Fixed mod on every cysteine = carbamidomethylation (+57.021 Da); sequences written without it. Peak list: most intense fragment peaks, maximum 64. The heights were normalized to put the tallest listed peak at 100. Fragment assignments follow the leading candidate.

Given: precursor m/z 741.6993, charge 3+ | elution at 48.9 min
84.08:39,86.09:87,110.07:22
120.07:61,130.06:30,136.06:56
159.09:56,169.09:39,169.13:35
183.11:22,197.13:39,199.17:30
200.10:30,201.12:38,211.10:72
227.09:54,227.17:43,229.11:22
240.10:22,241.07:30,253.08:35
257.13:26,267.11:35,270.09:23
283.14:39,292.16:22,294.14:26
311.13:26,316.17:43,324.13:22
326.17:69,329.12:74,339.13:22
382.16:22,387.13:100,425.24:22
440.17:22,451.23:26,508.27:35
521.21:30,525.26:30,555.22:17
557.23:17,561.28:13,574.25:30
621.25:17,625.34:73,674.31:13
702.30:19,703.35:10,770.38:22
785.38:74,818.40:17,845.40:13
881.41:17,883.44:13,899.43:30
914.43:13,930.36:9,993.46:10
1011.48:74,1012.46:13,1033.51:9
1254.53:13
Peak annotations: y5 (625.34), y6 (785.38), y7 (914.43), y8 (1011.48), y18(2+) (1012.46), b2 (200.10), b3 (257.13), b6 (574.25), b8 (770.38), b9 (899.43), y8-H2O (993.46), b3-NH3 (240.10), b6-NH3 (557.23), b9-H2O (881.41), internal PAF (316.17), internal PVEV (425.24), internal PECPA (555.22), internal PECPAF (702.30)
Top candidate: AQGTSEPVEVTLPECPAFYK, probability 0.90
PTMs: only the fixed ones; Monoisotopic mass: 2222.0565 Da; Intensity explained: 26%; Bond coverage: 9 of 19; Stretches of unproven order: A1-Q2, T4-E6, P7-V8, V10-L12, P16-K20

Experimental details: Digestion was done with trypsin.